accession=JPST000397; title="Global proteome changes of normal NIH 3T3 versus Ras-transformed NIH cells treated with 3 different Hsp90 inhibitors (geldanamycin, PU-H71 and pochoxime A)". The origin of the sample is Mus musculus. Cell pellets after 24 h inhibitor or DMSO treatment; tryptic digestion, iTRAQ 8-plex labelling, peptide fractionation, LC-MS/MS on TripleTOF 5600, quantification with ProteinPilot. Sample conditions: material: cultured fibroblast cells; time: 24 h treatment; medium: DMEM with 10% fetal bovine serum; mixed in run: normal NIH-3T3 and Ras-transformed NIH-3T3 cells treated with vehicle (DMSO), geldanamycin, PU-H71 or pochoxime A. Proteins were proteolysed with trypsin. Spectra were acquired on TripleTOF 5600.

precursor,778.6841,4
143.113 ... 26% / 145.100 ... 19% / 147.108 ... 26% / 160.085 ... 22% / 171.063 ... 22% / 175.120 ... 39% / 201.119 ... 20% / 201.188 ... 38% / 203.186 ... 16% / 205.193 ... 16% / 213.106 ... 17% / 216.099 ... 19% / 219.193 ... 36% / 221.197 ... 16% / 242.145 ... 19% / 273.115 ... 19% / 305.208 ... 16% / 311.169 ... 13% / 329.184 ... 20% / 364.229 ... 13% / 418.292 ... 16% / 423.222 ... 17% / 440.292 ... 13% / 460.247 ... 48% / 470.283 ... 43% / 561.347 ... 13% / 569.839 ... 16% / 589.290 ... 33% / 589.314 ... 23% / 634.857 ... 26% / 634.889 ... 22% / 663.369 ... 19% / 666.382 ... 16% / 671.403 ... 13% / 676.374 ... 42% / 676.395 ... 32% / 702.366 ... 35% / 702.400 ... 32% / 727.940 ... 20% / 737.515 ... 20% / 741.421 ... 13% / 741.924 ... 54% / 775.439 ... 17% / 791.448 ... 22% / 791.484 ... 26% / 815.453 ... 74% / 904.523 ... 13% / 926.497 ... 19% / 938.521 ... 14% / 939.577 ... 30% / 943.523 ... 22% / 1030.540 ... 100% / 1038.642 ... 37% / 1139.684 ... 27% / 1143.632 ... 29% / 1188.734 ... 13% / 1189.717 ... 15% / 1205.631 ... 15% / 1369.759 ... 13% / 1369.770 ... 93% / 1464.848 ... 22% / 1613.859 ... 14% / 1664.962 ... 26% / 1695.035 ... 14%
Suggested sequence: (+304.21)-K(+304.21)SDVTETLVTGTQLSQLIEGLDR, firm
PTMs: an iTRAQ 8-plex tag on the N-terminus and an iTRAQ 8-plex tag on K1
Theoretical neutral mass: 3110.7284 Da
Precursor error: -6.8 ppm
Intensity explained: 53%
Cleavages seen: 16 of 22
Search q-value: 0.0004
Protein match: Neogenin (Neo1, P97798)
Peak identities:
143.113 ... 26% <unknown> / 145.100 ... 19% <unknown> / 147.108 ... 26% <unknown> / 160.085 ... 22% <unknown> / 171.063 ... 22% <unknown> / 175.120 ... 39% <y1> / 201.119 ... 20% <unknown> / 201.188 ... 38% <unknown> / 203.186 ... 16% <unknown> / 205.193 ... 16% <unknown> / 213.106 ... 17% <unknown> / 216.099 ... 19% <unknown> / 219.193 ... 36% <unknown> / 221.197 ... 16% <unknown> / 242.145 ... 19% <unknown> / 273.115 ... 19% <y2-NH3> / 305.208 ... 16% <cleaved tag> / 311.169 ... 13% <unknown> / 329.184 ... 20% <unknown> / 364.229 ... 13% <unknown> / 418.292 ... 16% <unknown> / 423.222 ... 17% <unknown> / 440.292 ... 13% <unknown> / 460.247 ... 48% <y4> / 470.283 ... 43% <b3++> / 561.347 ... 13% <b5-H2O++> / 569.839 ... 16% <unknown> / 589.290 ... 33% <y5> / 589.314 ... 23% <unknown> / 634.857 ... 26% <b6++> / 634.889 ... 22% <unknown> / 663.369 ... 19% <unknown> / 666.382 ... 16% <unknown> / 671.403 ... 13% <unknown> / 676.374 ... 42% <unknown> / 676.395 ... 32% <b7-H2O++> / 702.366 ... 35% <y6> / 702.400 ... 32% <unknown> / 727.940 ... 20% <unknown> / 737.515 ... 20% <b1> / 741.421 ... 13% <unknown> / 741.924 ... 54% <b8++> / 775.439 ... 17% <unknown> / 791.448 ... 22% <unknown> / 791.484 ... 26% <b9++> / 815.453 ... 74% <y7> / 904.523 ... 13% <unknown> / 926.497 ... 19% <y8-NH3> / 938.521 ... 14% <unknown> / 939.577 ... 30% <b3> / 943.523 ... 22% <y8> / 1030.540 ... 100% <y9> / 1038.642 ... 37% <b4> / 1139.684 ... 27% <b5> / 1143.632 ... 29% <y10> / 1188.734 ... 13% <unknown> / 1189.717 ... 15% <unknown> / 1205.631 ... 15% <unknown> / 1369.759 ... 13% <unknown> / 1369.770 ... 93% <b7> / 1464.848 ... 22% <b8-H2O> / 1613.859 ... 14% <unknown> / 1664.962 ... 26% <b10-H2O> / 1695.035 ... 14% <unknown>